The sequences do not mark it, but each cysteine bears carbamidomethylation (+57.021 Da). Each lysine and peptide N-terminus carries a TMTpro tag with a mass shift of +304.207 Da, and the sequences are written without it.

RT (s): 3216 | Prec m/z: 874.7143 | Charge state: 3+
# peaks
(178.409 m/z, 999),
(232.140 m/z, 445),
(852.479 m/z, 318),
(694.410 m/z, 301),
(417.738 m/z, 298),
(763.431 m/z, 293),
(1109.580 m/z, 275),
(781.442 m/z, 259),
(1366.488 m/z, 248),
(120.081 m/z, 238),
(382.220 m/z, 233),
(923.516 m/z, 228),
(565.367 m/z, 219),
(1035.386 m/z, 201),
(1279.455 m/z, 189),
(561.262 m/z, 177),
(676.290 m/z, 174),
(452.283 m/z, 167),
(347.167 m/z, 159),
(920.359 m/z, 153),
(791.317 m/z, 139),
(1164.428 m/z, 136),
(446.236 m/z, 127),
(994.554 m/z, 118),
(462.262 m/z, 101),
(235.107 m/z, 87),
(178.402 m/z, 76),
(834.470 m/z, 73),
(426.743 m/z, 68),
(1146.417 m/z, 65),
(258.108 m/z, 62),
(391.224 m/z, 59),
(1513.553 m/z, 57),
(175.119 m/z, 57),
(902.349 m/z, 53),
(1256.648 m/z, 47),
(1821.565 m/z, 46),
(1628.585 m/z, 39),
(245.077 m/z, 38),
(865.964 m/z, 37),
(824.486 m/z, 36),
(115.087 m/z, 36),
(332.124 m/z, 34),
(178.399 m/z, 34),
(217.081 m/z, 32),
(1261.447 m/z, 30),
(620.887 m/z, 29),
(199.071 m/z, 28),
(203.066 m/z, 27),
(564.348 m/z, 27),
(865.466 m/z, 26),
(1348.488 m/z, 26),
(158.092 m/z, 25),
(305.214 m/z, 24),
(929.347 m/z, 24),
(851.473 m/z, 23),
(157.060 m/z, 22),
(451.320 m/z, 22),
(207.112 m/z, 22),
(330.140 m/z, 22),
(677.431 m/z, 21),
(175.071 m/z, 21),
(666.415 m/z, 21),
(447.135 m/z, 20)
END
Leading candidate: FLESAAADFSDEDEDDDVDGR, almost certain
Mods: only the fixed ones
Theoretical neutral mass: 2621.1214 Da
Precursor mass error: -0.1 ppm
Share of listed intensity explained: 71%
Bonds covered: 20 of 20
Organism: Homo sapiens
Precursor neutral mass: 2621.121 Da
Fragment matches:
imm. F	120.08
y1-NH3+	158.09
internal SD-CO	175.07
y1+	175.12
internal ES-H2O	199.07
internal SD	203.07
internal FS-CO	207.11
internal ES	217.08
y2+	232.14
internal FS	235.11
internal DE	245.08
internal AAD	258.11
tag ion	305.21
y3-NH3+	330.14
y3+	347.17
y4+	446.24
internal SDED	447.14
b1+	452.28
y5+	561.26
b2+	565.37
a3+	666.42
y6+	676.29
b3+	694.41
b4-H2O+	763.43
b4+	781.44
y7+	791.32
a5+	824.49
b5-H2O+	834.47
b5+	852.48
y8-H2O+	902.35
y8+	920.36
b6+	923.52
b7+	994.55
y9+	1035.39
b8+	1109.58
y10-H2O+	1146.42
y10+	1164.43
b9+	1256.65
y11-H2O+	1261.45
y11+	1279.46
y12-H2O+	1348.49
y12+	1366.49
y13+	1513.55
y14+	1628.59

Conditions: Species sampled: Homo sapiens. The digest was prepared with trypsin. Instrument: Orbitrap Fusion Lumos, HCD.